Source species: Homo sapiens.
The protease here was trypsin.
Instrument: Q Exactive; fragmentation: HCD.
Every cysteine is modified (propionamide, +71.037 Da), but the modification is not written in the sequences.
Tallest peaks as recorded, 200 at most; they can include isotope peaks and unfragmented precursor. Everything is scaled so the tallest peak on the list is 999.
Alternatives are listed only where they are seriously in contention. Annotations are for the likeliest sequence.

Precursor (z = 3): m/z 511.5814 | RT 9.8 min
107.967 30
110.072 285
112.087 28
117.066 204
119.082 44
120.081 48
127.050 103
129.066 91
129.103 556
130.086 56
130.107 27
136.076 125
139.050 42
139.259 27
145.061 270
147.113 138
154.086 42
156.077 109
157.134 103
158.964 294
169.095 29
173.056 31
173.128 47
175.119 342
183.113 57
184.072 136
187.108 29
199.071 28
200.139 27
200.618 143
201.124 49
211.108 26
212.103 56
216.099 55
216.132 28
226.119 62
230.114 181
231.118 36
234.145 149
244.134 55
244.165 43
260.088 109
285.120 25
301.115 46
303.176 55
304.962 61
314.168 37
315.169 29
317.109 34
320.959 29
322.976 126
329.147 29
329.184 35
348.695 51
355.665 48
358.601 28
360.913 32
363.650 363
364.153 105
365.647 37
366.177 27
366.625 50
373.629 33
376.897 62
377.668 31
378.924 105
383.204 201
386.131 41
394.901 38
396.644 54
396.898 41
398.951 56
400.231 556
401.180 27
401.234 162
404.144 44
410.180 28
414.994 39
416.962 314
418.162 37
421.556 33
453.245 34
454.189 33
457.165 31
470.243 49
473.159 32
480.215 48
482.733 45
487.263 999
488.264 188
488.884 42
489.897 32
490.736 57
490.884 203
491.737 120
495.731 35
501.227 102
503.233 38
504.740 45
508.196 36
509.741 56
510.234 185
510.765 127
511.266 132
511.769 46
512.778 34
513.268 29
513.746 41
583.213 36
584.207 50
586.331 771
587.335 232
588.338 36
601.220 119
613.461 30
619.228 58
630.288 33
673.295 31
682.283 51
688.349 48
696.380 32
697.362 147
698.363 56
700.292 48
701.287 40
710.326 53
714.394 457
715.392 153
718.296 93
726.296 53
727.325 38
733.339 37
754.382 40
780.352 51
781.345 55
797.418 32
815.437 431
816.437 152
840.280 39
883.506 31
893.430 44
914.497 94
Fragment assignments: 175.119 y1 +R, 303.176 y2 +Q, 400.231 y3 +P, 200.618 y3++, 487.263 y4 +S, 244.134 y4++, 586.331 y5 +V, 714.394 y6 +Q, 815.437 y7 +T, 914.497 y8 +V, 145.061 b2 +GS, 317.109 b4 +GD, 404.144 b5 +S, 619.228 b7 +SQ, 718.296 b8 +V, 383.204 y3-NH3, 470.243 y4-NH3, 696.380 y6-H2O, 697.362 y6-NH3, 348.695 y6-H2O++, 797.418 y7-H2O, 513.268 y9-NH3++, 127.050 b2-H2O, 184.072 b3-H2O, 386.131 b5-H2O, 473.159 b6-H2O, 601.220 b7-H2O, 700.292 b8-H2O, 117.066 a2, 173.056 GD internal, 173.128 VT-CO internal, 183.113 VT-H2O internal, 187.108 VS internal, 201.124 VT internal, 212.103 TQ-H2O internal, 216.099 SQ internal, 226.119 PQ internal, 230.114 TQ internal, 260.088 SGD internal, 315.169 SQV internal, 329.184 QVT internal, 112.087 R-NH3 immonium, 231.118 TQ internal iso1, 401.234 y3 iso1, 488.264 y4 iso1, 587.335 y5 iso1, 588.338 y5 iso2, 698.363 y6-NH3 iso1, 715.392 y6 iso1, 816.437 y7 iso1
Potential peptides:
  GSGDSSQVTQVSPQR (99%)
Error: -0.2 ppm
Share of listed intensity explained: 53%
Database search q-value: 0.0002
Protein match: Integrin beta-3 (ITGB3, P05106)
Protein positions: 99-113
Organism: Homo sapiens